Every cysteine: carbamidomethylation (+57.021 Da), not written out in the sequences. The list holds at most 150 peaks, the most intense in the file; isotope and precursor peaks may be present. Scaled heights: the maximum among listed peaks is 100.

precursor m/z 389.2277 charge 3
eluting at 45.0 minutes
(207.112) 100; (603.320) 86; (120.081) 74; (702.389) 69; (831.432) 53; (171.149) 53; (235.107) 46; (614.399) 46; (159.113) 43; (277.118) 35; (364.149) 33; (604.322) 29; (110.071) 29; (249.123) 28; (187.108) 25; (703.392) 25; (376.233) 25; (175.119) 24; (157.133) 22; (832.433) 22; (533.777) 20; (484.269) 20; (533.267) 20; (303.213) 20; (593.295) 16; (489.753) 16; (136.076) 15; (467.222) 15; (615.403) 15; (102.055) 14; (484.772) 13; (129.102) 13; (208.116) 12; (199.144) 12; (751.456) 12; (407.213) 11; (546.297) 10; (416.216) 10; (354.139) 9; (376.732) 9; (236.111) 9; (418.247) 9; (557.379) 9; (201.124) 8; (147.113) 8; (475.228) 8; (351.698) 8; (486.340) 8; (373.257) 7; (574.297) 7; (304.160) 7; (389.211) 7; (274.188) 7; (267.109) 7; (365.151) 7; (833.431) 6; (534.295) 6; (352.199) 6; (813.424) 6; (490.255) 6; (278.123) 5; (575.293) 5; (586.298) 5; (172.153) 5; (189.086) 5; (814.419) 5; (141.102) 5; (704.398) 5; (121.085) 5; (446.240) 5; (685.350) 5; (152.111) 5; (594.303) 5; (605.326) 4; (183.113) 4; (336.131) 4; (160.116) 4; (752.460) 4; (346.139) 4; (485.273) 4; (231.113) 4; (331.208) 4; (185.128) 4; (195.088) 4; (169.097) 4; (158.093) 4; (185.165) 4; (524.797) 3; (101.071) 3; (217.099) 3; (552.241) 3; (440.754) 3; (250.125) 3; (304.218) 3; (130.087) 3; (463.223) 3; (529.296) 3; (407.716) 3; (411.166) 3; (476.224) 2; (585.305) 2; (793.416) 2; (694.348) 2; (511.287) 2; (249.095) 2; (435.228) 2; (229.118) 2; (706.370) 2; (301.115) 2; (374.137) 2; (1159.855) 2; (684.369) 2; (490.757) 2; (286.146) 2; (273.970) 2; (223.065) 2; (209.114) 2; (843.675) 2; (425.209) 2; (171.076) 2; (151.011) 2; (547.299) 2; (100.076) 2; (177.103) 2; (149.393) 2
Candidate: VVSEHGALVVR, confident, 99%
PTMs: none
Elemental formula: C51H88N16O15
Calculated mass: 1164.6615 Da
Error: -0.2 ppm
Share of listed intensity explained: 23%
Bonds covered: 9 of 10
Neutral mass: 1164.661 Da
Interpreted peaks: 102.055 -> imm. E, 110.071 -> imm. H, 158.093 -> y1-NH3, 171.149 -> a2, 172.153 -> a2 isotope, 175.119 -> y1, 199.144 -> b2, 274.188 -> y2, 336.131 -> int. SEH-H2O, 354.139 -> int. SEH, 373.257 -> y3, 376.233 -> y7 2+, 376.732 -> y7 2+ isotope, 440.754 -> y8 2+, 484.269 -> y9 2+, 484.772 -> y9 2+ isotope, 485.273 -> y9 2+ 2nd isotope, 486.340 -> y4, 524.797 -> y10-H2O 2+, 557.379 -> y5, 614.399 -> y6, 615.403 -> y6 isotope, 751.456 -> y7, 752.460 -> y7 isotope, 793.416 -> b8
Another precursor seems to contribute: VSFEVGQDRK, charge 3, m/z 388.87; its peaks: 147.113 -> y1, 187.108 -> b2, 303.213 -> y2, 463.223 -> b4, 546.297 -> y4, 603.320 -> y5, 702.389 -> y6, 831.432 -> y7

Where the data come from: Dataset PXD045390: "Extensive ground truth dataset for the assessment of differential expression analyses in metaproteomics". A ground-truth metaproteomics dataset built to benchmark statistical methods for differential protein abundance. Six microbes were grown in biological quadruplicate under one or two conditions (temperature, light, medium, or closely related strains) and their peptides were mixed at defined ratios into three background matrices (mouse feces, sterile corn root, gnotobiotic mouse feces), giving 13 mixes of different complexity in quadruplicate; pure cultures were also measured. The proteins were cleaved with trypsin. For these measurements the instrument was Orbitrap Exploris 480 and fragmentation was done by HCD.